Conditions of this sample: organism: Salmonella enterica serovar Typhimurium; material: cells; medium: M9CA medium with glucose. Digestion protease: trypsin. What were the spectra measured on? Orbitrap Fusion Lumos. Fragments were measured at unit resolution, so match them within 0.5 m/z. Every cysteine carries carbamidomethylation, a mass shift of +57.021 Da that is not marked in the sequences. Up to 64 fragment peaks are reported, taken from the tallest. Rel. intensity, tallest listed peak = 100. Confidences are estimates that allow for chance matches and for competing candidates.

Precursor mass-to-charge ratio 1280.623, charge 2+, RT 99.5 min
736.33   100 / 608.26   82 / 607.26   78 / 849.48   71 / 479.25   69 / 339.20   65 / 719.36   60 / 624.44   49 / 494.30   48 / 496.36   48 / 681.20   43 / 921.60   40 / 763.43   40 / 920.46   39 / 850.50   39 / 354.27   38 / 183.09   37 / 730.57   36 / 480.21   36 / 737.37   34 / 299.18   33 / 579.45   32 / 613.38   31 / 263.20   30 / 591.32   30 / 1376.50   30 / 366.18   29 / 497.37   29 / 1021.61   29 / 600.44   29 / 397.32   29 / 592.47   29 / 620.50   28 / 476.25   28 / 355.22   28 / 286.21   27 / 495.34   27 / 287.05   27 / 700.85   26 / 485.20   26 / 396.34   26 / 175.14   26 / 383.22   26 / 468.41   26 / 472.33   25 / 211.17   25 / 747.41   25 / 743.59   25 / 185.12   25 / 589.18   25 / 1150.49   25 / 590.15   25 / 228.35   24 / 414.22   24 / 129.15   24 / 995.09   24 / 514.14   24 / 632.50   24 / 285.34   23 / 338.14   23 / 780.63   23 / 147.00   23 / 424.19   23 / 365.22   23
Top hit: GGGNPLQGVM[Oxidation]GSLGGLQTAIQNEW[Dioxidation]K
Conf.: 0.90
Alternatives: none
Mods: oxidation on M10 and dioxidation on W24
Formula: C108H174N32O38S
Backbone bonds with an ion: 11 of 24
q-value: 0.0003
Fragment matches: 147.00 = y1+; 494.30 = y3+; 608.26 = y4+; 736.33 = y5+; 849.48 = y6+; 920.46 = y7+; 1021.61 = y8+; 286.21 = b4+; 383.22 = b5+; 496.36 = b6+; 624.44 = b7+; 129.15 = y1-H2O+; 476.25 = y3-H2O+; 591.32 = y4-NH3+; 719.36 = y5-NH3+; 366.18 = b5-NH3+; 479.25 = b6-NH3+; 607.26 = b7-NH3+; 763.43 = b9-NH3+; 365.22 = y2+ or b5-H2O+; 737.37 = y5+ isotope; 850.50 = y6+ isotope